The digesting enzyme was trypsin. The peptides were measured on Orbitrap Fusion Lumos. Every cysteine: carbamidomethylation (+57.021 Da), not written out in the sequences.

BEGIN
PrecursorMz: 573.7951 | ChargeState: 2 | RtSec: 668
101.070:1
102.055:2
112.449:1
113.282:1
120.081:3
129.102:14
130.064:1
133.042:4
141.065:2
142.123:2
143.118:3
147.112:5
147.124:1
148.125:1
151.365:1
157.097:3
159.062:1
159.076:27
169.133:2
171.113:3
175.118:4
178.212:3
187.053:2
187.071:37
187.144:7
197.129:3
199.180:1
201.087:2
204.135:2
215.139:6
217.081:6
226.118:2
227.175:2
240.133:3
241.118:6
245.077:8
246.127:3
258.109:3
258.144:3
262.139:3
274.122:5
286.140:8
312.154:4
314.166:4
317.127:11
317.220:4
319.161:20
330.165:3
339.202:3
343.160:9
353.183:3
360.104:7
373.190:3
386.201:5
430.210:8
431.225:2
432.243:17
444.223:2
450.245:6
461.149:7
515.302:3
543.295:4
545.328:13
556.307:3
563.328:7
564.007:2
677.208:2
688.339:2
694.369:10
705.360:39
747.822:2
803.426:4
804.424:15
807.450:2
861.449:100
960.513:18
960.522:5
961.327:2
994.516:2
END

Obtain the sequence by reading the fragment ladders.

The uncharged mass of the precursor at m/z 573.7951 (2+) is 1145.576 Da.

Here is the y series, read from the C-terminus and starting from water plus a proton (19.018):
y1 147.112: +128.094 = K
y2 262.139: +115.027 = D
y3 319.161: +57.022 = G
y4 432.243: +113.082 = L/I
y5 545.328: +113.085 = L/I
y6 705.360: +160.032 = C(+57.02)
y7 804.424: +99.064 = V
y8 861.449: +57.025 = G
y9 960.522: +99.073 = V
Interval from the last y ion to the full peptide (MH+): 186.06 = possibly W, or A + D, or E + G (order not shown)

The b series goes from the N-terminus, and its starting value is a proton (1.007):
b(n) 187.071: +186.064 = possibly W, or A + D, or E + G (order not shown)
b(n) 286.140: +99.069 = V
b(n) 343.160: +57.020 = G

Together the steps give {186.064}VGVCLLGDK, with each open stretch written as its mass. Any L could be I.

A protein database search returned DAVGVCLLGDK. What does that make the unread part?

186.064: DA, 186.064 by calculation
The peptide's calculated mass is 1145.575 Da.

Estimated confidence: near certain, 99%
Fragment ions:
147.112,y1 +K
262.139,y2 +D
319.161,y3 +G
432.243,y4 +L
545.328,y5 +L
705.360,y6 +C
353.183,y6^2+
804.424,y7 +V
861.449,y8 +G
431.225,y8^2+
960.522,y9 +V
187.071,b2 +DA
286.140,b3 +V
343.160,b4 +G
129.102,y1-H2O
688.339,y6-NH3
159.076,a2
258.144,a3
143.118,internal-AV-CO
157.097,internal-VG
171.113,internal-AV
199.180,internal-LL-CO
227.175,internal-LL
246.127,internal-CL-CO
274.122,internal-CL
317.127,internal-GVC
373.190,internal-VCL
430.210,internal-GVCL
444.223,internal-CLLG
133.042,C(cam) immonium